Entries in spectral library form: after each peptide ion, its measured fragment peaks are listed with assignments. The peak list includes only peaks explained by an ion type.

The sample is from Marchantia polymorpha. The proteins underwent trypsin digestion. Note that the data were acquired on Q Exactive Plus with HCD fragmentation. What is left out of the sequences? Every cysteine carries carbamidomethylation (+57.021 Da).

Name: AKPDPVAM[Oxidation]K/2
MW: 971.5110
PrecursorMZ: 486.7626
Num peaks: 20
129.1022 999 y1-H2O
130.0863 46 y1-NH3
147.1128 105 y1
183.1128 31 b2-NH3
200.1389 126 b2
268.1661 21 int. PVA
281.1570 22 y5 2+
294.1469 32 y2
355.1966 23 y7-CH4SO 2+
365.1836 37 y3
387.1962 140 y7 2+
409.2078 22 int. PDPV
412.2185 15 b4
451.2438 20 y8 2+
480.2459 34 int. PDPVA
497.3091 92 y5-CH4SO
561.3054 262 y5
676.3380 24 y6
709.3865 147 y7-CH4SO
773.3840 294 y7
Confidence: confident